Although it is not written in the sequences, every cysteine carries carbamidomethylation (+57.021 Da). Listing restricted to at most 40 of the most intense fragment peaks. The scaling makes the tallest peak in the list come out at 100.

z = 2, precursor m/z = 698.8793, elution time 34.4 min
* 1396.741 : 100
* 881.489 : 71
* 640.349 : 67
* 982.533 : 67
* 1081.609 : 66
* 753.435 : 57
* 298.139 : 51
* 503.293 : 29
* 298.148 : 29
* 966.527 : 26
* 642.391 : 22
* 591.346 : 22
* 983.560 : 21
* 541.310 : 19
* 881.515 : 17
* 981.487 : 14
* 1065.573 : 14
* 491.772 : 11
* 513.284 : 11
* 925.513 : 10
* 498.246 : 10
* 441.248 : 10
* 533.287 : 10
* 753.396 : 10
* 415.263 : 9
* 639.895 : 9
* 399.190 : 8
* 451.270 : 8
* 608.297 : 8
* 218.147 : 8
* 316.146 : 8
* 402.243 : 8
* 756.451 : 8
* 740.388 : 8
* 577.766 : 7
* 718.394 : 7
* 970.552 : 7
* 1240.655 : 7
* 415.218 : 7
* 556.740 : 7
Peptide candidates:
1. DTVVTQLHSQIR (high)
Modified residues: none; Monoisotopic mass: 1395.7470 Da; Precursor error: -2.1 ppm; Bond coverage: 7 of 11; Measured neutral mass: 1395.744 Da
Annotation:
* 1396.741 : 100 parent
* 881.489 : 71 y7
* 640.349 : 67 y5
* 982.533 : 67 y8
* 1081.609 : 66 y9
* 753.435 : 57 y6
* 298.139 : 51 b3-H2O
* 503.293 : 29 y4
* 298.148 : 29 ?
* 966.527 : 26 ?
* 642.391 : 22 ?
* 591.346 : 22 ?
* 983.560 : 21 ?
* 541.310 : 19 y9(2+)
* 881.515 : 17 ?
* 981.487 : 14 b9
* 1065.573 : 14 ?
* 491.772 : 11 y8(2+)
* 513.284 : 11 ?
* 925.513 : 10 ?
* 498.246 : 10 b5-H2O
* 441.248 : 10 y7(2+)
* 533.287 : 10 ?
* 753.396 : 10 ?
* 415.263 : 9 ?
* 639.895 : 9 ?
* 399.190 : 8 ?
* 451.270 : 8 ?
* 608.297 : 8 ?
* 218.147 : 8 ?
* 316.146 : 8 b3
* 402.243 : 8 ?
* 756.451 : 8 ?
* 740.388 : 8 b7-NH3
* 577.766 : 7 ?
* 718.394 : 7 ?
* 970.552 : 7 ?
* 1240.655 : 7 ?
* 415.218 : 7 b4
* 556.740 : 7 ?

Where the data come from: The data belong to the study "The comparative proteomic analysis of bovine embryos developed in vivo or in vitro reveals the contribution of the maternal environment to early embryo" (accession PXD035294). Sample species: Bos taurus. Sample conditions: material: pool of 4 embryos; time: 4-6 cell stage. Protease for the digest: trypsin. Source instrument: timsTOF.